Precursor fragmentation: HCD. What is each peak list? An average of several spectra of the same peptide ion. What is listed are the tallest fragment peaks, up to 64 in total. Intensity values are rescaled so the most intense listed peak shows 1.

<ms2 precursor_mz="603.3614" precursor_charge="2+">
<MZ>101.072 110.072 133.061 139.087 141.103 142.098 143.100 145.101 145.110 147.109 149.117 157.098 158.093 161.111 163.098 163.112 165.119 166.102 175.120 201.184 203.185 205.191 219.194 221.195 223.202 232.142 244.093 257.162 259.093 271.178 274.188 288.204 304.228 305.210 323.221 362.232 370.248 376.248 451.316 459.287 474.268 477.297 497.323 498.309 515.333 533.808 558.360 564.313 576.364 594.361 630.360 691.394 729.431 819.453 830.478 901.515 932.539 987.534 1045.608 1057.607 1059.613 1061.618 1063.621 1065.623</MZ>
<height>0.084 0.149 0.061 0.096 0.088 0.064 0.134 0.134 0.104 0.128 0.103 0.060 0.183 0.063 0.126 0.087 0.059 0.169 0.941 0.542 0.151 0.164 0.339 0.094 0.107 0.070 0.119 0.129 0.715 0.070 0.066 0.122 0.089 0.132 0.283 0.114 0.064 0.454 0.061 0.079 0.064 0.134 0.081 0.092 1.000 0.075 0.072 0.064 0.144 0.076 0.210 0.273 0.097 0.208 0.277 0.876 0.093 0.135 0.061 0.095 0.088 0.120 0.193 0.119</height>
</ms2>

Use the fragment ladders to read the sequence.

A precursor at m/z 603.3614 with charge 2+ means a neutral mass of 1204.708 Da.

y ladder from the C-terminus, baseline water + proton = 19.018:
y1 175.120: +156.102 = R
y2 274.188: +99.068 = V
y4 515.333: +241.145 = maybe L/I + Q; order not shown
y5 630.360: +115.027 = possibly D
y6 729.431: +99.071 = V
y7 830.478: +101.047 = T
Intact peptide (MH+) less the final y ion: 375.24 = A with the terminal +304.21

b ladder from the N-terminus, baseline proton = 1.007:
b1 376.248: +375.241 = A with the terminal +304.21
b2 477.297: +101.049 = T
b3 576.364: +99.067 = V
b4 691.394: +115.030 = possibly D
b5 819.453: +128.059 = Q
b6 932.539: +113.086 = L/I
From the final b ion to the full peptide (MH+, water subtracted): 255.17 = maybe R + V; order not shown

These singly charged ions give only part of the sequence: [iTRAQ8plex]-ATV<115.030>QLVR. L = Leu or Ile.

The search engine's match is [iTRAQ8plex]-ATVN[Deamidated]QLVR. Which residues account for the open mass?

115.030 = N[Deamidated] (calculated 115.027)
Total: 1204.708 Da calculated, 1204.708 Da from the precursor.

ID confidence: 99%
Fragment ions:
ion	m/z
y4	515.33
y1	175.12
b1	376.25
y7	830.48
b4	691.39
y5	630.36
b5	819.45
y1-NH3	158.09
b3	576.36
b2	477.30
tag ion	305.21
y2-NH3	257.16
int. N[Deamidated]Q	244.09
y6	729.43
b6	932.54
y4-NH3	498.31
imm. Q	101.07
y4-H2O	497.32
b2-H2O	459.29
precursor-H2O++	594.36
b3-H2O	558.36
y2	274.19
y3-NH3	370.25